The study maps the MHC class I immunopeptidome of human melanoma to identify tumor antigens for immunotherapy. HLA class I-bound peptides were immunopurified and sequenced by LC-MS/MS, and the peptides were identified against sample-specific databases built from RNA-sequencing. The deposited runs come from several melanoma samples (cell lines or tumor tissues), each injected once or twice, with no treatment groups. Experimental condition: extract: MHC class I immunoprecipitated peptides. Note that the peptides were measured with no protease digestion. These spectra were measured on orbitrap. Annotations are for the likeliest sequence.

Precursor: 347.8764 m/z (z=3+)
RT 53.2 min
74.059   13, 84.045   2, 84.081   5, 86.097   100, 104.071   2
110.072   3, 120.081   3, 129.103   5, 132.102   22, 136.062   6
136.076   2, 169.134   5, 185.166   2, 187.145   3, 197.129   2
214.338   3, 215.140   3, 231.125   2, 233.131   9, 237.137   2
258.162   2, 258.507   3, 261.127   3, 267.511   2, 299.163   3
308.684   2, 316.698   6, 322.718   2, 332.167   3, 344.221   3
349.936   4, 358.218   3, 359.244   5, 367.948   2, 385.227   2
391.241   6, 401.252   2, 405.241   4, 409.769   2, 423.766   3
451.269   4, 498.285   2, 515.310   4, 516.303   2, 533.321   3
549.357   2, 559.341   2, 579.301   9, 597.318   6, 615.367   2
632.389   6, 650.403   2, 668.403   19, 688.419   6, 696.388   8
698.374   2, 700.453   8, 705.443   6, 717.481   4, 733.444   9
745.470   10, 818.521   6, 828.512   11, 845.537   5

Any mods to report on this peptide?
Affirmative: oxidation on M1.

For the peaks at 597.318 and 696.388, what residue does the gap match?
With a residue mass of 99.068, valine (V) matches the gap of 99.070.

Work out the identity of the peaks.
m/z 132.102: y1
m/z 261.127: b2
m/z 332.167: b3
m/z 597.318: b5
m/z 299.163: b5 2+
m/z 696.388: b6
m/z 405.241: b7 2+
m/z 215.140: y2-H2O
m/z 197.129: b2-CH4SO
m/z 533.321: b5-CH4SO
m/z 579.301: b5-H2O
m/z 632.389: b6-CH4SO
m/z 745.470: b7-CH4SO
m/z 233.131: a2
m/z 237.137: internal HV
m/z 451.269: internal HVIT
m/z 74.059: immonium T
m/z 84.081: immonium K-NH3
m/z 86.097: immonium L/I
m/z 110.072: immonium H

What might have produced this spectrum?
M[+15.9949]LAKHVITL (prob. 99%)

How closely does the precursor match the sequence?
Computed m/z 347.8757, giving +2.0 ppm error.

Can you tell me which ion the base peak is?
For m/z 86.097, the assignment is immonium L/I: the immonium ion of leucine or isoleucine.